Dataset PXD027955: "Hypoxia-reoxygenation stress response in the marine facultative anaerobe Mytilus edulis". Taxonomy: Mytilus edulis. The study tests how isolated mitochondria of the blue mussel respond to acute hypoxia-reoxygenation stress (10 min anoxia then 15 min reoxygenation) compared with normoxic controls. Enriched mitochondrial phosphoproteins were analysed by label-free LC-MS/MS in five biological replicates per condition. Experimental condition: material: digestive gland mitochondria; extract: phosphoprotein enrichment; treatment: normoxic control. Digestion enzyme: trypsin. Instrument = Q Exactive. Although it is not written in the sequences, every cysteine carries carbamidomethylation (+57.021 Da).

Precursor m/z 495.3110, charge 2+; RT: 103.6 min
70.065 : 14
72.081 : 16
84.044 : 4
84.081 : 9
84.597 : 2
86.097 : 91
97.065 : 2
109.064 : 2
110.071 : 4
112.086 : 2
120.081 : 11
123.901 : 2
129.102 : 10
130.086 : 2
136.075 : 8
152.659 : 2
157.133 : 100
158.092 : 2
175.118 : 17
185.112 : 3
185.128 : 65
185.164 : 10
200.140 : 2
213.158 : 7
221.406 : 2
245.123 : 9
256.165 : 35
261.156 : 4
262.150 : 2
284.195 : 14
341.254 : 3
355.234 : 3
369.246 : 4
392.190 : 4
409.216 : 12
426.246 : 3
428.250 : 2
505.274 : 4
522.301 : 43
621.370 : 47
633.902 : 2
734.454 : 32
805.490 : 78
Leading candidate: AIALVLFSR [secure]
Calculated monoisotopic mass: 988.6070 Da
Error: +0.5 ppm
Matched intensity: 89%
Backbone bonds with an ion: 7 of 8
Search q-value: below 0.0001
From protein: Sidoreflexin (MEDL_59934, A0A8S3UQR7)
Residues: 212-220
Protein's organism: Mytilus edulis
Order taken from the database: A1-I2
Marked peaks:
- y1 +R, 175.118
- y2 +S, 262.150
- y3 +F, 409.216
- y4 +L, 522.301
- y5 +V, 621.370
- y6 +L, 734.454
- y7 +A, 805.490
- b2 +AI, 185.128
- b3 +A, 256.165
- b4 +L, 369.246
- y1-NH3, 158.092
- y2-NH3, 245.123
- y3-NH3, 392.190
- y4-NH3, 505.274
- a2, 157.133
- a4, 341.254
- internal LV-CO, 185.164
- internal LV, 213.158
- internal LF, 261.156
- internal ALV, 284.195
- immonium V, 72.081
- immonium L/I, 86.097
- immonium R-NH3, 112.086
- immonium F, 120.081